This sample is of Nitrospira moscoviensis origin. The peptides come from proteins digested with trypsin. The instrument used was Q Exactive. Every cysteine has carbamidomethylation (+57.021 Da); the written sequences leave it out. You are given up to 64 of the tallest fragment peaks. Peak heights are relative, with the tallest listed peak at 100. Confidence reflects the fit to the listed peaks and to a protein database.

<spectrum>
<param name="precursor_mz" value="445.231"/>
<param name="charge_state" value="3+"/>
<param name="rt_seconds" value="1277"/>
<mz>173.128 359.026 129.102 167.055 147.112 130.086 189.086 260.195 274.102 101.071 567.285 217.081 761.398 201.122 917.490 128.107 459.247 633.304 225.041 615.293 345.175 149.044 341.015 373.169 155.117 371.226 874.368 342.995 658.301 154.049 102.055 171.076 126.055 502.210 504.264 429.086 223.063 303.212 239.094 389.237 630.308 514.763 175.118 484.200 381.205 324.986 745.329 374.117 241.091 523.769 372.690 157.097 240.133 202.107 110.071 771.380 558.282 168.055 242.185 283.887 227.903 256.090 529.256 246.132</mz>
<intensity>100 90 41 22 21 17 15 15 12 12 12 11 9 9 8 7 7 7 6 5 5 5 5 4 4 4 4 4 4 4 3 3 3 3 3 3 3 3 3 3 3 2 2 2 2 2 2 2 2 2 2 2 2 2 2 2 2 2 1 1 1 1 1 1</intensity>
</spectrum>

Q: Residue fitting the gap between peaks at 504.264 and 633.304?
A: The gap equals 129.040 and corresponds to glutamate (E), which has a residue mass of 129.043.

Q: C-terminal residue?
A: That is lysine (K).

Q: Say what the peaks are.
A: 147.112 -> y1+ +K | 260.195 -> y2+ +L | 389.237 -> y3+ +E | 504.264 -> y4+ +D | 633.304 -> y5+ +E | 761.398 -> y6+ +K | 381.205 -> y6++ | 917.490 -> y8+ +GV | 459.247 -> y8++ | 523.769 -> y9++ +E | 567.285 -> y10++ +S | 201.122 -> b2+ +TV | 129.102 -> y1-H2O+ | 130.086 -> y1-NH3+ | 242.185 -> y2-H2O+ | 371.226 -> y3-H2O+ | 615.293 -> y5-H2O+ | 372.690 -> y6-NH3++ | 514.763 -> y9-H2O++ | 558.282 -> y10-H2O++ | 173.128 -> a2+ | 157.097 -> int(GV) | 189.086 -> int(SE-CO) | 217.081 -> int(SE) | 256.090 -> int(SEG-H2O) | 274.102 -> int(SEG) | 373.169 -> int(KED) | 374.117 -> int(EDE) | 502.210 -> int(KEDE) | 102.055 -> imm(E)

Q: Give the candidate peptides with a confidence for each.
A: TVSEGVKEDELK [99%]

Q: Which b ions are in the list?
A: b2.

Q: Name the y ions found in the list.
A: y1, y2, y3, y4, y5, y6, y8, y9 and y10.